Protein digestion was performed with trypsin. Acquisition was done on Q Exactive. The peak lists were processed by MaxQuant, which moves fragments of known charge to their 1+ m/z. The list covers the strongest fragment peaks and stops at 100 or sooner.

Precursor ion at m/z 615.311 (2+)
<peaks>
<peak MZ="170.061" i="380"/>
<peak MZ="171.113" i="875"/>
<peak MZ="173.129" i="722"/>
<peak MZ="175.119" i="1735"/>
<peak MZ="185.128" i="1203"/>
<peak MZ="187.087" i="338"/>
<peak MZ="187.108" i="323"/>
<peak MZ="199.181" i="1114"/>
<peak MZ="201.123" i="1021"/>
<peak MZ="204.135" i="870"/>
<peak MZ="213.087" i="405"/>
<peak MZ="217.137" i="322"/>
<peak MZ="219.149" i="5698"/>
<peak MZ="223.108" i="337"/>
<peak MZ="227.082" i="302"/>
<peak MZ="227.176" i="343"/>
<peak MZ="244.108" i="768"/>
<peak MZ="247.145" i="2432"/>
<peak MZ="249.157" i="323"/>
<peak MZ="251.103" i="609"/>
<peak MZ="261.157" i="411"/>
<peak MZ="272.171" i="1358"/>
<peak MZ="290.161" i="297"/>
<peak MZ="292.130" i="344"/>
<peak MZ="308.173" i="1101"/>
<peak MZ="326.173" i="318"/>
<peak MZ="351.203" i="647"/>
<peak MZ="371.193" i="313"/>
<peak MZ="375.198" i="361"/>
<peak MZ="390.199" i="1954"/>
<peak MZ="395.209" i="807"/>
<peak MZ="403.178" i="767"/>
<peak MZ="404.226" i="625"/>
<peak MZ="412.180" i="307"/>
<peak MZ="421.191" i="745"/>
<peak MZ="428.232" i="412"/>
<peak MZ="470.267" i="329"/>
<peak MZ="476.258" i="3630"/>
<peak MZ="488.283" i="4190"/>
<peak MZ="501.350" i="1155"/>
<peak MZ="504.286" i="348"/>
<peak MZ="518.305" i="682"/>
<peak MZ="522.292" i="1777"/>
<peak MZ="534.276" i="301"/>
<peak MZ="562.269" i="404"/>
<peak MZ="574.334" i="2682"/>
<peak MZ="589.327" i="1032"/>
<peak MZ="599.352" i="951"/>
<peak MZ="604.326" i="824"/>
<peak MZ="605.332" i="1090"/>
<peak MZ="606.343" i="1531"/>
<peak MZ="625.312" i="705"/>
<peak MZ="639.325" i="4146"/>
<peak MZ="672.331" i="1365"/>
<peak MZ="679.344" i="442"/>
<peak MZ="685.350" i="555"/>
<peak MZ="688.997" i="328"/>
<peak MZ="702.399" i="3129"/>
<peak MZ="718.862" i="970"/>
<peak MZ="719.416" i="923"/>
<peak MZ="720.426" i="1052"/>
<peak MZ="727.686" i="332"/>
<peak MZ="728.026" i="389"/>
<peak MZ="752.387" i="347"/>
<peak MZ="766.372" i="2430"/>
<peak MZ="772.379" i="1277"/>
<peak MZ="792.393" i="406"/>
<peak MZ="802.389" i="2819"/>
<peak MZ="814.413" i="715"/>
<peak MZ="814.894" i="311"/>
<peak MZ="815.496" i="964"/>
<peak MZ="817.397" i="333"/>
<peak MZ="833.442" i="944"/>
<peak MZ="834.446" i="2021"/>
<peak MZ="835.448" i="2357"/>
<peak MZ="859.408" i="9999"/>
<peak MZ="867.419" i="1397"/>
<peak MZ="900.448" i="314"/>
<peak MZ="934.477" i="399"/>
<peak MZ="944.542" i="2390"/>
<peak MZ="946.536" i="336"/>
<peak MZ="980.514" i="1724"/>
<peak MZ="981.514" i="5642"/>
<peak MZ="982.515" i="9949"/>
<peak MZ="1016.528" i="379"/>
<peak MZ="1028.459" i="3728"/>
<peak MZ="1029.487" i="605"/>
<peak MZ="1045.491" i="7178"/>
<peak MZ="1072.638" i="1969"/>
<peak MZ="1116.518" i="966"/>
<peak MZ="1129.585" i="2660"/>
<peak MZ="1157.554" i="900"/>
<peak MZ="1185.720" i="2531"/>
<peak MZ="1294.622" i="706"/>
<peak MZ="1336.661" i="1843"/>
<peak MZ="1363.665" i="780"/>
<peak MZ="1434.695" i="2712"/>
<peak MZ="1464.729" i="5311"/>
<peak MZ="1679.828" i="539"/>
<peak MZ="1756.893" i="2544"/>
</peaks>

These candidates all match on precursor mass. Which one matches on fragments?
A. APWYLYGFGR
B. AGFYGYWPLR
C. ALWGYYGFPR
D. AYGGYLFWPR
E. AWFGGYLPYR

C

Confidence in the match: 0.99
Matched peaks: {"y1": 175.119, "b2": 185.128, "y2": 272.171, "b4": 428.232, "y4": 476.258, "y5": 639.325, "y6": 802.389, "y7": 859.408, "y8-NH3": 1028.459, "y8": 1045.491}